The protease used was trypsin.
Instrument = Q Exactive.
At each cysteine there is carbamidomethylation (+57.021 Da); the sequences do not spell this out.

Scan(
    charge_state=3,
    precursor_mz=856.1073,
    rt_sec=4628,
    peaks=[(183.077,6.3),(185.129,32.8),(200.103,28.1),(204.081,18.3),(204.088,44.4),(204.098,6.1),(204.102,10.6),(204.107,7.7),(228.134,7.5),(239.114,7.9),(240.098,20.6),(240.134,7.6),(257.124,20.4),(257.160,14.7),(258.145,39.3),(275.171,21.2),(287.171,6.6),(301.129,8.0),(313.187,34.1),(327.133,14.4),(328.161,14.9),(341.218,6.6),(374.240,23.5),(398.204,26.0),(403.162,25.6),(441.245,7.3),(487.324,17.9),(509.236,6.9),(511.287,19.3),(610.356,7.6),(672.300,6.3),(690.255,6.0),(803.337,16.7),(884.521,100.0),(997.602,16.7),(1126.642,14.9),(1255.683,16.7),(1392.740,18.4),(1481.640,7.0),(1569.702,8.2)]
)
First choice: LAQQYYLMYHEEIPTAQLVQK
Assignment confidence: near certain, 99%
Modifications: none
Formula: C118H180N28O34S
Monoisotopic mass: 2565.2937 Da
Explained intensity: 73%
Cleavages seen: 11 of 20
Neutral mass: 2565.300 Da
Interpreted peaks:
275.171	y2 +QK
374.240	y3 +V
487.324	y4 +L
884.521	y8
997.602	y9 +I
1126.642	y10 +E
1255.683	y11 +E
1392.740	y12 +H
185.129	b2 +LA
313.187	b3 +Q
441.245	b4 +Q
1569.702	b12
257.160	y2-H2O
258.145	y2-NH3
200.103	int AQ
228.134	int VQ
257.124	int QQ
301.129	int YH
327.133	int YY
328.161	int AQQ
341.218	int QLV
398.204	int PTAQ
509.236	int HEEI
511.287	int PTAQL
610.356	int PTAQLV